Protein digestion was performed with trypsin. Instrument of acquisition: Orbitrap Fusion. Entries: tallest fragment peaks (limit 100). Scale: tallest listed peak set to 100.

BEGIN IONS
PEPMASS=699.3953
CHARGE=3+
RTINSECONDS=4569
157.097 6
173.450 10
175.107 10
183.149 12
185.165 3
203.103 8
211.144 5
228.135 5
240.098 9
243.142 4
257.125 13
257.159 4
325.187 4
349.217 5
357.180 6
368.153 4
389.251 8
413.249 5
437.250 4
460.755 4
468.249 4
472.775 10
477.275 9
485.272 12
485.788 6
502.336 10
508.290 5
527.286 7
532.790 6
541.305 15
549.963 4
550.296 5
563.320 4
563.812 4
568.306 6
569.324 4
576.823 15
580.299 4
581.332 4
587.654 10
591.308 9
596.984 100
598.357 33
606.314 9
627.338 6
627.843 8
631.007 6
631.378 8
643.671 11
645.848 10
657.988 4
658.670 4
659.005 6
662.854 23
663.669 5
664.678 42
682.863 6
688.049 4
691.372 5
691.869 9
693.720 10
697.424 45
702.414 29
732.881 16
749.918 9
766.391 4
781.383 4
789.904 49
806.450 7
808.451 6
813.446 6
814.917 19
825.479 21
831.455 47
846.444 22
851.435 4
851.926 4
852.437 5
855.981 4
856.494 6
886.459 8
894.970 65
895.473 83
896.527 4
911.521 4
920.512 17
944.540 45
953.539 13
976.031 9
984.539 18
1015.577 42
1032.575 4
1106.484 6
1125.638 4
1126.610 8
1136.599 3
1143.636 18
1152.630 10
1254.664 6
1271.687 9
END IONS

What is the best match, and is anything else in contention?
1. KQEVLVQQQALEAEINKK 0.99

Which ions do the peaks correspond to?
228.135 internal-VQ | 243.142 b4++ | 257.125 internal-QQ | 257.159 b2 | 349.217 b6++ | 389.251 y3 | 413.249 b7++ | 468.249 b4-NH3 | 472.775 y8++ | 477.275 b8++ | 485.272 b4 | 502.336 y4 | 508.290 y9++ | 532.790 b9-NH3++ | 541.305 b9++ | 563.320 y10-H2O++ | 563.812 y10-NH3++ | 568.306 b10-NH3++ | 576.823 b10++ | 581.332 b5-NH3 | 598.357 b5 | 627.338 y11-H2O++ | 627.843 y11-NH3++ | 631.378 y5 | 691.372 y12-H2O++ | 691.869 y12-NH3++ | 693.720 precursor-NH3+++ | 697.424 b6 | 702.414 y6 | 749.918 y13++ | 806.450 y14++ | 808.451 b7-NH3 | 813.446 y7-H2O | 825.479 b7 | 831.455 y7 | 855.981 y15++ | 920.512 y16++ | 944.540 y8 | 953.539 b8 | 976.031 y17-NH3++ | 984.539 y17++ | 1015.577 y9 | 1125.638 y10-H2O | 1126.610 y10-NH3 | 1143.636 y10 | 1152.630 b10 | 1254.664 y11-NH3 | 1271.687 y11

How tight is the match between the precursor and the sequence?
Against the calculated m/z of 699.3952, the error is +0.2 ppm.

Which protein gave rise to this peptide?
Flotillin (ABID13_003484, A0ABV2G0M6, Enterocloster citroniae), residues 294 to 311; number of other genes with the same peptide: 2.

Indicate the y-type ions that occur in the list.
y3, y4, y5, y6, y7, y8, y9, y10, y11, y13, y14, y15, y16 and y17.

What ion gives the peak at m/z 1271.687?
The signal at m/z 1271.687 corresponds to y11, namely the last 11 residues (QQALEAEINKK), charge 1+.